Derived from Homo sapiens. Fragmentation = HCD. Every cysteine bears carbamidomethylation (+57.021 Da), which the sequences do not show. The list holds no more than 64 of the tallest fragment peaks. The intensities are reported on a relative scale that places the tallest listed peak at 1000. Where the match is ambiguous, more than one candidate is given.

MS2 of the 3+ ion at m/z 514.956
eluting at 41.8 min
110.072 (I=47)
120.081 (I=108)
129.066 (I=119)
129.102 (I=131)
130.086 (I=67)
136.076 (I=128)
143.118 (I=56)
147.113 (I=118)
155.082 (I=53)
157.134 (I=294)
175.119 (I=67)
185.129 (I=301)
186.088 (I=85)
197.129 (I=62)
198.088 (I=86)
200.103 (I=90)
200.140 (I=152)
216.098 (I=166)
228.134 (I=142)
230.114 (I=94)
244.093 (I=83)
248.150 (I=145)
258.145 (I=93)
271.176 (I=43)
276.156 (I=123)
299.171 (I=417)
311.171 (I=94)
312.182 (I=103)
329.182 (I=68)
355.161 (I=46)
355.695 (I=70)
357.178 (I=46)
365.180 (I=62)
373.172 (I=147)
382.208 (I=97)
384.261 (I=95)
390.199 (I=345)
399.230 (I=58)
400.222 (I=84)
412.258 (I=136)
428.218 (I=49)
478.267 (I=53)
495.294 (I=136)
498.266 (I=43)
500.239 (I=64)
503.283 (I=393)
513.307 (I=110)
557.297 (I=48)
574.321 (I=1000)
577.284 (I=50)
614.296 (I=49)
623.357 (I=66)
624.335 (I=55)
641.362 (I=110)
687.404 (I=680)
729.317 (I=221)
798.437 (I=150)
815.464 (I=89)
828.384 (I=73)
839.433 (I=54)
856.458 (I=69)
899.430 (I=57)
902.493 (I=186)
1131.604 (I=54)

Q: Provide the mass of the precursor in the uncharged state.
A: The calculation (m/z − 1.00728) × 3 returns 1541.846 Da.

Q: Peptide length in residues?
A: 14 residues.

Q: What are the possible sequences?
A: LANLTQSQIALNEK
Match probability: 99%

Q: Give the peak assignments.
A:
147.11 y1
276.16 y2
390.20 y3
503.28 y4
574.32 y5
687.40 y6
815.46 y7
902.49 y8
1131.60 y10
185.13 b2
299.17 b3
412.26 b4
513.31 b5
641.36 b6
856.46 b8
129.10 y1-H2O
130.09 y1-NH3
258.15 y2-H2O
373.17 y3-NH3
557.30 y5-NH3
798.44 y7-NH3
399.23 y7-H2O^2
495.29 b5-H2O
623.36 b6-H2O
624.34 b6-NH3
839.43 b8-NH3
157.13 a2
271.18 a3
384.26 a4
186.09 internal AN
198.09 internal QS-H2O
200.14 internal NL-CO
216.10 internal QS
228.13 internal NL
230.11 internal TQ
244.09 internal NE
311.17 internal NLT-H2O
329.18 internal NLT
357.18 internal LNE
400.22 internal ANLT
428.22 internal ALNE

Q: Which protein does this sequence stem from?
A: Eukaryotic translation initiation factor 3 subunit F (EIF3F, O00303), residues 340 to 353.

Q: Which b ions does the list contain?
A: b2, b3, b4, b5, b6 and b8.

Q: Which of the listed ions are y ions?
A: y1, y2, y3, y4, y5, y6, y7, y8 and y10.